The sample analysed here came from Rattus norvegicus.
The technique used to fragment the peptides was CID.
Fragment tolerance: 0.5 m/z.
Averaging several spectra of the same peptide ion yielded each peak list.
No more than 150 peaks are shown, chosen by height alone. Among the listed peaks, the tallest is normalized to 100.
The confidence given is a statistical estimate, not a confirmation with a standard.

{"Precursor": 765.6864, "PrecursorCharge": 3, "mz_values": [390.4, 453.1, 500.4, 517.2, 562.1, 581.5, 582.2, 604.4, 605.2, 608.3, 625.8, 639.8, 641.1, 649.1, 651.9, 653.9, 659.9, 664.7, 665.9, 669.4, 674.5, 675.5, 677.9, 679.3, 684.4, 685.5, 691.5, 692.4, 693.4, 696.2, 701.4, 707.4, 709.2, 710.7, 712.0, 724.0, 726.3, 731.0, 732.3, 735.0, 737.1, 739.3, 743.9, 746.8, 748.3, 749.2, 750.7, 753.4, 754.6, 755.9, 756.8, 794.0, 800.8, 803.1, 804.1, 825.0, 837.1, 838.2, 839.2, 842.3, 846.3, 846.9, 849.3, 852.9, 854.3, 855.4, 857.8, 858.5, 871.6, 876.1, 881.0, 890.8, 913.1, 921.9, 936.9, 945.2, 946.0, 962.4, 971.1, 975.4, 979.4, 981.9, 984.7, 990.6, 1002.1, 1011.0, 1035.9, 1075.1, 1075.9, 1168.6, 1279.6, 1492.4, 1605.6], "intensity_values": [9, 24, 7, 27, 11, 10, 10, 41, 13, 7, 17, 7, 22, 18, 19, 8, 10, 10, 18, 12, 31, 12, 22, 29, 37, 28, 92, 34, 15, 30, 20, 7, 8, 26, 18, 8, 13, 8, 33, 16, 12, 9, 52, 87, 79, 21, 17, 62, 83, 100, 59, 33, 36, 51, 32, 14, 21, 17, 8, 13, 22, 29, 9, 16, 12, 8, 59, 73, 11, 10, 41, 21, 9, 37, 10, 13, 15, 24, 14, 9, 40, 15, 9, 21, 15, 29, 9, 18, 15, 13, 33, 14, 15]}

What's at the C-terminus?
Lysine (K)

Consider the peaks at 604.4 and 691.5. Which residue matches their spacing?
A residue mass of 87.0, that of serine (S), matches the observed gap of 87.1.

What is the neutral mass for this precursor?
Using (m/z − 1.00728) × 3, the mass is 2294.037 Da.

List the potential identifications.
Q[-17.0265]LLDQDASQC[+57.0215]YDALSSELQK, probability 99%

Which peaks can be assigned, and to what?
453.1 b4, 500.4 y4-NH3, 517.2 y4, 604.4 y5, 679.3 b6-NH3, 691.5 y6, 692.4 y6 isotope, 696.2 b6, 710.7 b12++, 746.8 b13++, 794.0 b14-H2O++, 800.8 y14++, 803.1 b14++, 846.3 b15++, 854.3 b8, 855.4 b8 isotope, 857.8 y15++, 881.0 b16-H2O++, 921.9 y16++, 979.4 y17++, 990.6 y9, 1002.1 b18-H2O++, 1011.0 b18++, 1035.9 y18++, 1075.1 b19++